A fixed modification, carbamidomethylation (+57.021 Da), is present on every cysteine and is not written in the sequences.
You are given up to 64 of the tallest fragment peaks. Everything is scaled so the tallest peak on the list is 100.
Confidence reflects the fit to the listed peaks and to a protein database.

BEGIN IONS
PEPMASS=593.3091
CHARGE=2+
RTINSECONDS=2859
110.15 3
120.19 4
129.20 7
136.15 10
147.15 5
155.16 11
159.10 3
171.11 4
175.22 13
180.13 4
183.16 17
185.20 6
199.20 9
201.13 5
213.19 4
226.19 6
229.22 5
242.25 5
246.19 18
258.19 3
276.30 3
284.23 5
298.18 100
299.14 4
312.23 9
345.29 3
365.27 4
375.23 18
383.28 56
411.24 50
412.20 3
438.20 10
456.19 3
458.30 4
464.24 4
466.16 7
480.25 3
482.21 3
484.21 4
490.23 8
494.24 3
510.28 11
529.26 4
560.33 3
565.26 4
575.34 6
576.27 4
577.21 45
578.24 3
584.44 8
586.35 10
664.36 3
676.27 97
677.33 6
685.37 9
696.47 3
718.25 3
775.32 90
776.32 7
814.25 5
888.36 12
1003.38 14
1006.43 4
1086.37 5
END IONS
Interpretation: [Delta:H(2)C(2)]-VGDIVVSDEAR (0.85)
Modified residues: an acetaldehyde adduct on the N-terminus
Theoretical neutral mass: 1184.6037 Da
Mass error: -0.1 ppm
Matched intensity: 75%
Cleavages seen: 9 of 10
Neutral mass: 1184.604 Da
Stretches of unproven order: V1-G2
Annotation: b3 298.18 | y6 676.27 | y7 775.32 | a4 383.28 | b4 411.24 | y5 577.21 | y2 246.19 | y3 375.23 | b2 183.16 | y9 1003.38 | y1 175.22 | y8 888.36 | b5 510.28 | a2 155.16 | y4 490.23 | p-18^2 584.44 | y7+i 776.32 | y6+i 677.33 | y2-17 229.22 | y5+i 578.24 | y5-17 560.33 | b4+i 412.20 | b7 696.47

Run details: The sample under study is from Salmonella phage SPN3US. The sample: material: cells; medium: M9CA medium with glucose. Cleavage enzyme: trypsin. For these measurements the instrument was Orbitrap Fusion Lumos. Fragments were measured at unit resolution, so match them within 0.5 m/z.